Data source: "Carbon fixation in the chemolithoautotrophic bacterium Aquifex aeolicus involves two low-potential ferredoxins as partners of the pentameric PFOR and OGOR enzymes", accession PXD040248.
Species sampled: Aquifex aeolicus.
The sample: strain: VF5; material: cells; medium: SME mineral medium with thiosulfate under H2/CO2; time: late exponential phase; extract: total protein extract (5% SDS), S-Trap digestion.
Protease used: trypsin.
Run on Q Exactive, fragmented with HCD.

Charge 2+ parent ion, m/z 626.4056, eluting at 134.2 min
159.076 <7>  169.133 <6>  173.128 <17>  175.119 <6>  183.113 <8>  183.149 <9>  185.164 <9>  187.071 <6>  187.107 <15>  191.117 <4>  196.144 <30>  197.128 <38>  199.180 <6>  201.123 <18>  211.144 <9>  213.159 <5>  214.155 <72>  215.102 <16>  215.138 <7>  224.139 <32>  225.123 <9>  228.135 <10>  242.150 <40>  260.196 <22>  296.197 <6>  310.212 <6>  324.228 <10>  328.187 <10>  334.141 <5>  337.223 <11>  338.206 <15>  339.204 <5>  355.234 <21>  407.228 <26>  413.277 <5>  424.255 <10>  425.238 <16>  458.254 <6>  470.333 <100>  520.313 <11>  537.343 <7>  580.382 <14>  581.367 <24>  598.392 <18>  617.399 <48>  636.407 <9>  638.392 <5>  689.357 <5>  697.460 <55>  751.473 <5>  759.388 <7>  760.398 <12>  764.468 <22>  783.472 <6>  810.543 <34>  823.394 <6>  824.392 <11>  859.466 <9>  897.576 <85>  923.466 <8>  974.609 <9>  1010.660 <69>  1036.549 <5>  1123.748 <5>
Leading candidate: QLLSLVQPLLK
Confidence: very high, 99%
Modifications: none
Chemical formula: C59H106N14O15
Monoisotopic mass: 1250.7962 Da
Precursor error: +0.3 ppm
Bond coverage: 8 of 10
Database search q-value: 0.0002
Protein match: Uncharacterized protein aq_1525 (aq_1525, O67485)
Species: Aquifex aeolicus
Explained peaks:
m/z 173.13: LS-CO internal
m/z 183.11: LS-H2O internal
m/z 183.15: PL-CO internal
m/z 185.16: LV-CO internal
m/z 201.12: LS internal
m/z 211.14: PL internal
m/z 213.16: LV internal
m/z 214.16: a_2
m/z 224.14: b_2-H2O
m/z 225.12: b_2-NH3
m/z 228.14: VQ internal
m/z 242.15: b_2
m/z 260.20: y_2
m/z 324.23: PLL internal
m/z 337.22: b_3-H2O
m/z 338.21: b_3-NH3
m/z 339.20: QPL internal
m/z 355.23: b_3
m/z 413.28: LSLV internal
m/z 424.26: b_4-H2O
m/z 425.24: b_4-NH3
m/z 470.33: y_4
m/z 537.34: b_5-H2O
m/z 581.37: y_5-NH3
m/z 598.39: y_5
m/z 617.40: precursor-H2O^2
m/z 636.41: b_6-H2O
m/z 697.46: y_6
m/z 764.47: b_7-H2O
m/z 810.54: y_7
m/z 897.58: y_8
m/z 974.61: b_9-H2O
m/z 1010.66: y_9
m/z 1123.75: y_10